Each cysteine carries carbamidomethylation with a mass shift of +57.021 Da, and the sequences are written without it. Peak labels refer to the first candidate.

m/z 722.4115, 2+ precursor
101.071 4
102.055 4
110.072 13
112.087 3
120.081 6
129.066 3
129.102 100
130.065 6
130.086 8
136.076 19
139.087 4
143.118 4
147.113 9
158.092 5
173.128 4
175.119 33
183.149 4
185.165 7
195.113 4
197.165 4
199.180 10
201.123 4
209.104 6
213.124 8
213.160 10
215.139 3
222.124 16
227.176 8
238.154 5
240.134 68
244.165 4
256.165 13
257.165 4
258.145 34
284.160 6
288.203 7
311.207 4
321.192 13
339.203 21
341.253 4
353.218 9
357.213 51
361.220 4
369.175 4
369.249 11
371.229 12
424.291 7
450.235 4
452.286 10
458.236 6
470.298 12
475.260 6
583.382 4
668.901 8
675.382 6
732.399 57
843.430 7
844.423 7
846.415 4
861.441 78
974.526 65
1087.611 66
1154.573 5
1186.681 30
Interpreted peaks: 102.055: a1; 112.087: immonium R-NH3; 158.092: y1-NH3; 173.128: SI-CO internal; 175.119: y1; 185.165: VL-CO internal; 199.180: LI-CO internal; 201.123: SI internal; 213.160: VL internal; 227.176: LI internal; 240.134: b2-H2O; 258.145: b2; 339.203: b3-H2O; 341.253: KVL internal; 357.213: b3; 361.220: y3; 452.286: b4-H2O; 458.236: y4-NH3; 470.298: b4; 475.260: y4; 583.382: b5; 675.382: y6; 732.399: y7; 843.430: y8-H2O; 844.423: y8-NH3; 861.441: y8; 974.526: y9; 1087.611: y10; 1186.681: y11
Candidate sequences:
  EKVLIEGSINSVR (confidence 99%)
Precursor mass error: -0.6 ppm
Bond coverage: 9 of 12
Protein: Actin-related protein 2/3 complex subunit 4 (ARPC4, P59998)
Residues: 59-71
Organism: Homo sapiens
Order taken from the database: E1-K2, S8-I9, S11-V12

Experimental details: Species: Homo sapiens. Experimental condition: material: peripheral blood mononuclear cells; treatment: inflammatory stimulation; extract: nuclear proteins; method: Q Exactive LC-MS/MS. Protease: trypsin. MS2 fragmentation method: HCD.